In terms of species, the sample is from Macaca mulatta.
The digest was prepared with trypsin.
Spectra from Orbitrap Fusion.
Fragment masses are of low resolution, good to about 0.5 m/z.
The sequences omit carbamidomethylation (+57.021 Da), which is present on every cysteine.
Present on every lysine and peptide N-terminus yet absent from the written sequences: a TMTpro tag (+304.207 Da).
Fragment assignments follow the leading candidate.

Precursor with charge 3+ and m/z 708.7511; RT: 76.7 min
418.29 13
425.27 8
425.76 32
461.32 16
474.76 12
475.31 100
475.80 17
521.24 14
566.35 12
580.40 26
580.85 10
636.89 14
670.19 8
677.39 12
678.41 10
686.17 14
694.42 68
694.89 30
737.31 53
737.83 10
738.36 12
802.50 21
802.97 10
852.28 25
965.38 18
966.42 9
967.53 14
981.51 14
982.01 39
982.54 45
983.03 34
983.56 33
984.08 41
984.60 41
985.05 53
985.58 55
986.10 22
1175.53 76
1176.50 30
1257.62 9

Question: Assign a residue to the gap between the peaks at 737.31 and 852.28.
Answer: The residue matching the gap of 114.97 is aspartate (D), residue mass 115.03.

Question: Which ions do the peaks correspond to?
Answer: y4+ = 521.24 | y6+ +SE = 737.31 | y7+ +D = 852.28 | y8+ +I = 965.38 | y10+ +PI = 1175.53 | b1+ +L = 418.29 | b2++ +K = 425.76 | b3++ +V = 475.31 | b5++ +PI = 580.40 | b6++ +I = 636.89 | b7++ +D = 694.42 | b8++ +S = 737.83 | b9++ +E = 802.50 | y11-NH3+ = 1257.62 | y8+ isotope = 966.42 | y10+ isotope = 1176.50

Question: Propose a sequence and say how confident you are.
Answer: LKVPIIDSEVCSR
Conf.: 99%

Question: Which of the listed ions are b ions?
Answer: b1, b2, b3, b5, b6, b7, b8 and b9.

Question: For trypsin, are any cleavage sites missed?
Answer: 1, C-terminal to K2.

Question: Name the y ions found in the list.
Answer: y4, y6, y7, y8 and y10.

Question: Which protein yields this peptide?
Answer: Serine protease 22 (PRSS22, A0A1D5R5A4), residues 304 to 316; number of other genes with the same peptide: 1.